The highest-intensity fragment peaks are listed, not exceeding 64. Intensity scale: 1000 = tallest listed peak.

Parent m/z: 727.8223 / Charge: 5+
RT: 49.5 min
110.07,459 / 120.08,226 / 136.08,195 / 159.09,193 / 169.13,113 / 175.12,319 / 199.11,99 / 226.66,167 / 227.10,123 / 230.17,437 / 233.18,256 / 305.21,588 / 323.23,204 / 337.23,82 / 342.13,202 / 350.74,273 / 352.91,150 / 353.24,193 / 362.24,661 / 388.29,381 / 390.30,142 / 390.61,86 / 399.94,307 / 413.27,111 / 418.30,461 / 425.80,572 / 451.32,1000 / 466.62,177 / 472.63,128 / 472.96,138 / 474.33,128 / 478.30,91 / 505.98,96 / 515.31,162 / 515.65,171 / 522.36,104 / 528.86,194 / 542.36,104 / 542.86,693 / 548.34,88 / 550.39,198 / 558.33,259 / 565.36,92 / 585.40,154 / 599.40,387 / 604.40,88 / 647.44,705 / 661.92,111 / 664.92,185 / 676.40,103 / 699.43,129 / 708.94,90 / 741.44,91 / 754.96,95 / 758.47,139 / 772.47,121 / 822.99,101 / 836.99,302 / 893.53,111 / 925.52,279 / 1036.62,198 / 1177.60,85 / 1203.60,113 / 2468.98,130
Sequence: [TMTpro]-IK[TMTpro]PHLMSQELPEDWDK[TMTpro]QPVK[TMTpro]
Confidence: 0.99
Other candidates: -
Mods: a TMTpro tag on the N-terminus, a TMTpro tag on K2, a TMTpro tag on K16 and a TMTpro tag on K20; Explained intensity: 66%; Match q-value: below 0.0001; From protein: Protein disulfide-isomerase (P4HB, P07237); Protein positions: 351-370; Protein's organism: Homo sapiens
Identified fragments: H immonium (110.07) | W immonium (159.09) | internal PE-CO (199.11) | internal PE (227.10) | cleaved tag (305.21) | internal PED (342.13) | b4+++ (362.24) | a1 (390.30) | b5+++ (399.94) | b1 (418.30) | b2++ (425.80) | y1 (451.32) | b7+++ (472.63) | b7+++ 13C (472.96) | b3++ (474.33) | b8+++ (515.31) | b8+++ 13C (515.65) | b4++ (542.86) | internal DK[TMTpro] (548.34) | y2 (550.39) | b9+++ (558.33) | b5++ (599.40) | y5++ (604.40) | y3 (647.44) | y6++ (661.92) | b6++ (664.92) | internal DK[TMTpro]Q (676.40) | b7-H2O++ (699.43) | y7++ (754.96) | y4-NH3 (758.47) | b8++ (772.47) | b9++ (836.99) | b10++ (893.53) | y10++ (925.52)

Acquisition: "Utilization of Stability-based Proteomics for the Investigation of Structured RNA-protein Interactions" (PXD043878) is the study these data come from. The specimen is from Homo sapiens. Experimental condition: strain: LNCaP; material: nuclear lysate. The proteins were cleaved with trypsin. Instrument and fragmentation method: Orbitrap Exploris 480, HCD.